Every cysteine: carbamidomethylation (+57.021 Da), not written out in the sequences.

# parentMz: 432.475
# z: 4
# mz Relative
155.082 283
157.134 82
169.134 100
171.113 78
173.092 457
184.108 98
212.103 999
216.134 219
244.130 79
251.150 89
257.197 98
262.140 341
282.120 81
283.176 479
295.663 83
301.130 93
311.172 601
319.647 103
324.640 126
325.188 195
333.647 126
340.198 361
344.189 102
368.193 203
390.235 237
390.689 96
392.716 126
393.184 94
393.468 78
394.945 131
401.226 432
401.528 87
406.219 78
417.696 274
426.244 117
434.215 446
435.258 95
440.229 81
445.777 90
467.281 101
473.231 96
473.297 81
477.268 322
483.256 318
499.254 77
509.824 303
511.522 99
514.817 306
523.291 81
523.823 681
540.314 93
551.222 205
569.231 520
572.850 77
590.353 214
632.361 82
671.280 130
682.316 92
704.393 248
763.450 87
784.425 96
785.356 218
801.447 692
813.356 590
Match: LGTEHGSPFPNLSKKD
Estimated probability: 0.99
Formula: C76H119N21O25 | Monoisotopic mass: 1725.8686 Da | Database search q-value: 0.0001 | Protein match: Transcription factor EB (Tfeb, Q9R210) | Protein positions: 416-431 | Measured neutral mass: 1725.871 Da | Residues the ladder does not order: L1-G2, T3-S7, P8-F9, K15-D16
Ions assigned:
* 801.447 = y7
* 401.226 = y7++
* 262.140 = y2
* 477.268 = y4
* 704.393 = y6
* 390.235 = y3
* 590.353 = y5
* 325.188 = int PNL
* 392.716 = y7-NH3++
* 344.189 = y6-NH3++
* 784.425 = y7-NH3
* 540.314 = int PNLSK
* 682.316 = b7
* 282.120 = int HGS
* 523.291 = y9++
* 244.130 = y2-H2O
* 171.113 = b2

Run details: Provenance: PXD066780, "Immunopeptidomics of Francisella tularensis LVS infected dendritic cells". The samples were not digested with a protease. The mass spectrometer used for acquisition was Q Exactive.